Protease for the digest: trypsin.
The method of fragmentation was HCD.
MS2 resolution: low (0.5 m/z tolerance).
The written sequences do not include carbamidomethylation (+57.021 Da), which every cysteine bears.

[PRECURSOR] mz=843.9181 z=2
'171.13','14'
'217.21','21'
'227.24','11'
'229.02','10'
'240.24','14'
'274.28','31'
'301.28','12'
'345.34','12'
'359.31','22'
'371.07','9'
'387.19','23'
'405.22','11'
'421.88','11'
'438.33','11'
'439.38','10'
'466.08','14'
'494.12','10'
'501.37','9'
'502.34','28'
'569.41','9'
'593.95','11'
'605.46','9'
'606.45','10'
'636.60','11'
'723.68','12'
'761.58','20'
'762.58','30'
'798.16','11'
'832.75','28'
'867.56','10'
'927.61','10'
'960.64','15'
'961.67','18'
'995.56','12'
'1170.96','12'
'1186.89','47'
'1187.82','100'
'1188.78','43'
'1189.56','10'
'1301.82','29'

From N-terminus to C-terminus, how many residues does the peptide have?
Number of residues: 16.

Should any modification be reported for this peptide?
None.

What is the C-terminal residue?
R = arginine.

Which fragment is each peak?
y3 405.22
y5 605.46
y7 761.58
y8 832.75
y9 960.64
y11 1186.89
y11^2+ 593.95
b2 217.21
b3 274.28
b4 387.19
b5 501.37
a4 359.31

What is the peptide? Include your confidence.
TDGLNPEQAGVTVTER - confident, 99%

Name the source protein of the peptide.
Dihydrolipoyl dehydrogenase (DR_2370, Q9RRW5), residues 275 to 290.

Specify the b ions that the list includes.
b2, b3, b4 and b5.

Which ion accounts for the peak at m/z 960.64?
m/z 960.64 is due to y9, that is, the last 9 residues (QAGVTVTER), charge 1+.

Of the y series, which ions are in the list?
y3, y5, y7, y8, y9 and y11.